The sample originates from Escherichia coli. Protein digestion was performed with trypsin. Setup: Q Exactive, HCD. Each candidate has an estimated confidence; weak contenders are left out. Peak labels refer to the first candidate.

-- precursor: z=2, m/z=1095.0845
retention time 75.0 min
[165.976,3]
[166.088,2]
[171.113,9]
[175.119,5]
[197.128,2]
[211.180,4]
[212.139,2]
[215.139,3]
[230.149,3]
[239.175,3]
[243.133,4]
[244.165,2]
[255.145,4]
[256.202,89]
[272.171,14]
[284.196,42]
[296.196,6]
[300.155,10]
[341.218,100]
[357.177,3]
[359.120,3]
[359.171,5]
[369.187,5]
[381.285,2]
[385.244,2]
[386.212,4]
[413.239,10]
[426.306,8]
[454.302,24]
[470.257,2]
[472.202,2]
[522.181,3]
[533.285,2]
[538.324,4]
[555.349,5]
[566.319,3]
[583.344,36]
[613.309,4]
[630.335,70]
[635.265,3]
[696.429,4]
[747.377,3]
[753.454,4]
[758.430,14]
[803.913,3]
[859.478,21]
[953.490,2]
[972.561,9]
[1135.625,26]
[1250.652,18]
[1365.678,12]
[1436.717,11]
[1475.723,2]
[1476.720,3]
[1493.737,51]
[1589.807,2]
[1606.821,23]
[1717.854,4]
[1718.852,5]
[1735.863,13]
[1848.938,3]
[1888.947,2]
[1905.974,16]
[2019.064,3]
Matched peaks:
171.11  b1
175.12  y1
197.13  internal IT-18
212.14  internal TK-18
215.14  internal IT
230.15  internal TK
243.13  internal LE
255.15  y2-17
256.20  a2
272.17  y2
284.20  b2
300.16  internal GLE
341.22  b3
357.18  internal IGAD
359.12  internal GADD
359.17  internal PFN
369.19  y3-17
386.21  y3
413.24  internal LGLE
426.31  a4
454.30  b4
533.29  y4
555.35  a5
583.34  b5
613.31  y5-17
630.34  y5
696.43  b6
747.38  y13^2
753.45  b7
758.43  y6
803.91  y14^2
859.48  y7
953.49  y17^2
972.56  y8
1135.63  y9
1250.65  y10
1365.68  y11
1436.72  y12
1475.72  y13-18
1476.72  y13-17
1493.74  y13
1589.81  y14-17
1606.82  y14
1717.85  y15-18
1718.85  y15-17
1735.86  y15
1848.94  y16
1888.95  y17-17
1905.97  y17
2019.06  y18
Leading candidate: (+57.02)-ILGLEIGADDYITKPFNPR, fairly confident, 90%
Mods: carbamidomethylation on the N-terminus; Formula: C100H157N25O30; Calculated monoisotopic mass: 2188.1528 Da; Precursor mass error: +0.7 ppm; Explained intensity: 95%; Protein: Aerobic respiration control protein ArcA (arcA, P0A9Q3); Protein positions: 90-108; Neutral mass: 2188.154 Da; Residues whose order the peaks leave open: none